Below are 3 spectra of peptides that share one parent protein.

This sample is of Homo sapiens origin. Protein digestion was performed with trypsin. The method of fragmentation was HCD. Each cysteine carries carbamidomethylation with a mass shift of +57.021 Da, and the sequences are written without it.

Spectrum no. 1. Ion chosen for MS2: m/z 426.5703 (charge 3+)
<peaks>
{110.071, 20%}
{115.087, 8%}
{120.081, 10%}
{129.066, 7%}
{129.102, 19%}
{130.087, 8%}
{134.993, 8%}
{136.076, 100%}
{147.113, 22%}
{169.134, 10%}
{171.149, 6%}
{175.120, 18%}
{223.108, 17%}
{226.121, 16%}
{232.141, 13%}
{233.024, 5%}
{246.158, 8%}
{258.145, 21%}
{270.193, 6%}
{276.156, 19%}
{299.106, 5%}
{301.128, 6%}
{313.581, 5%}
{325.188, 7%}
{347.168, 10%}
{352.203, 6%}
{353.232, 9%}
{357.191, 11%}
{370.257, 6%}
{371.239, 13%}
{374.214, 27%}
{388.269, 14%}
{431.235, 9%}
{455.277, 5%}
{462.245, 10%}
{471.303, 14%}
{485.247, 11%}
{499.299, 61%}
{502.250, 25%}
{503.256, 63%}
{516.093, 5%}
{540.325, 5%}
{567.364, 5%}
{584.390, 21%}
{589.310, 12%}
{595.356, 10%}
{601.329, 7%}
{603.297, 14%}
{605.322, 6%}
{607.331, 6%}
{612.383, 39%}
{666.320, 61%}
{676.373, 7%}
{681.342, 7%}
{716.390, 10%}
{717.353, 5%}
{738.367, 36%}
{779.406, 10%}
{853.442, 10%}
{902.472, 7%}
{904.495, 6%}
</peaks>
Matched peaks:
175.120: y1 +R
246.158: y2 +A
374.214: y3 +Q
503.256: y4 +E
666.320: y5 +Y
779.406: y6 +L
270.193: b2 +RL
371.239: b3 +T
499.299: b4 +Q
612.383: b5 +L
904.495: b7 +YE
357.191: y3-NH3
485.247: y4-H2O
353.232: b3-H2O
595.356: b5-NH3
471.303: a4
584.390: a5
136.076: Y immonium
Suggested sequence: RLTQLYEQAR (confidence 99%)

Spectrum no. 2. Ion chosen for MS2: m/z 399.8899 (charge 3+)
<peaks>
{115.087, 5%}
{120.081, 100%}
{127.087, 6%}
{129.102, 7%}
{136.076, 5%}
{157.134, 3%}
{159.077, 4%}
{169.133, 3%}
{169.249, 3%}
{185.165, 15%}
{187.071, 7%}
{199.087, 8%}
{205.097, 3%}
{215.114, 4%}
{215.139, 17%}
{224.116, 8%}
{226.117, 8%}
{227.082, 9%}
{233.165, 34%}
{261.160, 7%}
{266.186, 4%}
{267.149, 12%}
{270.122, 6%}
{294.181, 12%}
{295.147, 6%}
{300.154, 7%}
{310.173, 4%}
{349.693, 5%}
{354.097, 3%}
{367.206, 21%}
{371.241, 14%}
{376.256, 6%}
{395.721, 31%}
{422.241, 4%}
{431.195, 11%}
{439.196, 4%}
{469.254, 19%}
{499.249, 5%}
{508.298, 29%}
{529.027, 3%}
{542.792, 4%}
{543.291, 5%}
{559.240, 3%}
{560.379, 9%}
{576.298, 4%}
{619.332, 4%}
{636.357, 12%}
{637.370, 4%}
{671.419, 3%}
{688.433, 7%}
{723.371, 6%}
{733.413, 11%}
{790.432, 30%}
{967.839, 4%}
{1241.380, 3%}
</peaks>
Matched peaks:
215.139: y2 +PV
371.241: y3 +R
508.298: y4 +H
636.357: y5 +Q
733.413: y6 +P
367.206: y6++
790.432: y7 +G
395.721: y7++
469.254: y8++ +F
542.792: y9++ +F
261.160: b2 +LF
619.332: y5-NH3
310.173: y5-NH3++
233.165: a2
205.097: internal-FG
226.117: internal-PQ
267.149: internal-FF-CO
295.147: internal-FF
120.081: F immonium
543.291: y9++ isotope
Suggested sequence: LFFGPQHRPV (confidence 99%)

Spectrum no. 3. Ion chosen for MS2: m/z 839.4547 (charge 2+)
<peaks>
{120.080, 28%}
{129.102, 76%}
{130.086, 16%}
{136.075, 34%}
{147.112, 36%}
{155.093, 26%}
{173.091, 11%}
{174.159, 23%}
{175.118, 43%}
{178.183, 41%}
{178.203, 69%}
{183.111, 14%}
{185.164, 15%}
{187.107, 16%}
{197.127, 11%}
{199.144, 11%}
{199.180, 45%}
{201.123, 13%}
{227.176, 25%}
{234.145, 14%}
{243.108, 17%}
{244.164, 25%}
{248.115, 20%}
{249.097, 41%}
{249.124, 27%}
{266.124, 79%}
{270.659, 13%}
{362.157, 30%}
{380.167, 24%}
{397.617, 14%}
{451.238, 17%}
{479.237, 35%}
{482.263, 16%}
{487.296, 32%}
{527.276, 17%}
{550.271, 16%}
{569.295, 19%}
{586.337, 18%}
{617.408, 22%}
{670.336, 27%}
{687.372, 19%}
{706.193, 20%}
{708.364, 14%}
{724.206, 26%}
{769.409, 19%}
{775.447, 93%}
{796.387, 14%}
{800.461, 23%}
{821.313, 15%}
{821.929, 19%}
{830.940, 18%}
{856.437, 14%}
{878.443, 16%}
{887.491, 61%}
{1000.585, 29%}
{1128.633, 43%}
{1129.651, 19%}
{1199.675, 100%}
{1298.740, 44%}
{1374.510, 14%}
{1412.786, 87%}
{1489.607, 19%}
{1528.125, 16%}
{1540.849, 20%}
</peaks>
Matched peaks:
175.118: y1 +R
487.296: y4 +AQL
687.372: y6 +AE
800.461: y7 +L
887.491: y8 +S
1000.585: y9 +L
1128.633: y10 +Q
1199.675: y11 +A
1298.740: y12 +V
1412.786: y13 +N
1540.849: y14 +Q
266.124: b2 +HQ
380.167: b3 +N
479.237: b4 +V
550.271: b5 +A
878.443: b8 +QLS
248.115: b2-H2O
249.097: b2-NH3
362.157: b3-H2O
451.238: a4
830.940: prec-NH3++
183.111: internal-LS-H2O
201.123: internal-LS
243.108: internal-QN
Suggested sequence: HQNVAQLSLAEAQLR (confidence 99%)

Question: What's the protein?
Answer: Fermitin family homolog 3 (FERMT3, Q86UX7).

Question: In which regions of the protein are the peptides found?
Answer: LFFGPQHRPV (91-100), RLTQLYEQAR (267-276), HQNVAQLSLAEAQLR (528-542).

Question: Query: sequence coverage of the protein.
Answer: The protein has 667 residues and they cover 35 of them (5%).